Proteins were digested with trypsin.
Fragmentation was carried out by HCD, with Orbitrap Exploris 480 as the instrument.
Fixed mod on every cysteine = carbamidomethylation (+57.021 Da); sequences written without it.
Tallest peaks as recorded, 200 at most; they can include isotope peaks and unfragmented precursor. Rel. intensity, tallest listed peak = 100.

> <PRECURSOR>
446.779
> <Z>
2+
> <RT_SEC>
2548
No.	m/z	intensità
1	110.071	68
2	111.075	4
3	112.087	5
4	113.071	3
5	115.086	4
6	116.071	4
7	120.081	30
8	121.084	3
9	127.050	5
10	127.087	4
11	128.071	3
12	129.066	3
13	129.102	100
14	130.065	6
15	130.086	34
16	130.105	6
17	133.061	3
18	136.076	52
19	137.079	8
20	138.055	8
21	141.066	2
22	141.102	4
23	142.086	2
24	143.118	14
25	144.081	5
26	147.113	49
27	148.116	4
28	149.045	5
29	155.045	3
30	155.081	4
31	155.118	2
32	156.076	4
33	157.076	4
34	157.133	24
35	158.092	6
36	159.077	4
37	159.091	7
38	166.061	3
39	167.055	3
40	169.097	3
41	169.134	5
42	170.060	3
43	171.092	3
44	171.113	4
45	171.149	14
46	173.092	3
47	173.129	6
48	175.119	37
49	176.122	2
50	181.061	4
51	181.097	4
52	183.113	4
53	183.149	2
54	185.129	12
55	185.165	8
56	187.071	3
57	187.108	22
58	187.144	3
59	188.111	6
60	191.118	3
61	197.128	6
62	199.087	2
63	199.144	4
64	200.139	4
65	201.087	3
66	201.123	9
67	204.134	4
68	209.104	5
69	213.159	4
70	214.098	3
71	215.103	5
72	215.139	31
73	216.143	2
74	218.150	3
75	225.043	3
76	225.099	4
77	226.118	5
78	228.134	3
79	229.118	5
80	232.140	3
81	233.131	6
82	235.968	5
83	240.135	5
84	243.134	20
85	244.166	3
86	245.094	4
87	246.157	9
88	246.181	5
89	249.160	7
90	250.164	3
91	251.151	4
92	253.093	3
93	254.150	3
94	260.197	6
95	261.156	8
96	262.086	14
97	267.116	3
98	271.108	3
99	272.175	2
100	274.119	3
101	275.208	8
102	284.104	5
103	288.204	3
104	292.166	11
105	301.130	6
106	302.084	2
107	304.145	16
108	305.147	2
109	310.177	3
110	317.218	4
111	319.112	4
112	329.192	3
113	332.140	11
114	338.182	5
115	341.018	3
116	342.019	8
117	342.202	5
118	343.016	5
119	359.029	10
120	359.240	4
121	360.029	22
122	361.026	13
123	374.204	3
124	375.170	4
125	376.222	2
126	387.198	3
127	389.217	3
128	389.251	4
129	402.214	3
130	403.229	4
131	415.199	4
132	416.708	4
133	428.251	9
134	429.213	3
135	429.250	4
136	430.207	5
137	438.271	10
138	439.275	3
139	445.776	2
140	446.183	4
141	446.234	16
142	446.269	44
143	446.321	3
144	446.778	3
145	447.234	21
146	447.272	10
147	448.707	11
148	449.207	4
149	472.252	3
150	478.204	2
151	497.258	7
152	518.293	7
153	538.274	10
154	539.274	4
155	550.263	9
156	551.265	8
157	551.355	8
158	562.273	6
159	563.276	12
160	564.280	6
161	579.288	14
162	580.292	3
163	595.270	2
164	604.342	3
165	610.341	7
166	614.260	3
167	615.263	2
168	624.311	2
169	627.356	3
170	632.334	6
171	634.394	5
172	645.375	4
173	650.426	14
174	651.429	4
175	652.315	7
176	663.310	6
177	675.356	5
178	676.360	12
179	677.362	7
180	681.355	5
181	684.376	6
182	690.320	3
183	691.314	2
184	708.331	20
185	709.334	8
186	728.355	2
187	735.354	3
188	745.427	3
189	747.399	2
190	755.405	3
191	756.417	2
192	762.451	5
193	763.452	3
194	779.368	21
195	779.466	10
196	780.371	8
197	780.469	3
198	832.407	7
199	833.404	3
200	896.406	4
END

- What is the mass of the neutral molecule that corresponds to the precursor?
  891.543 Da = 2 × (m/z − 1.00728).

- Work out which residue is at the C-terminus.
  K, that is, lysine.

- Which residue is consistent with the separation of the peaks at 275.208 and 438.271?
  The step is 163.063; tyrosine (Y) has residue mass 163.063 and matches it.

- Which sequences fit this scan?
  LEVIYKK
Certainty: 0.99

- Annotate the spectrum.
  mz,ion
129.102,y1-H2O
130.086,y1-NH3
130.105,y1-H2O M+1
136.076,immonium Y
137.079,immonium Y M+1
147.113,y1
148.116,y1 M+1
215.139,a2
216.143,a2 M+1
243.134,b2
275.208,y2
342.202,b3
376.222,int(VIY)
438.271,y3
439.275,y3 M+1
446.778,parent²⁺
551.355,y4
650.426,y5
651.429,y5 M+1
779.466,y6
780.469,y6 M+1
Another precursor seems to contribute: KQGFIAVK (2+), giving y2 246.181, y3 317.218, y6 634.394, b6 645.375, y7 762.451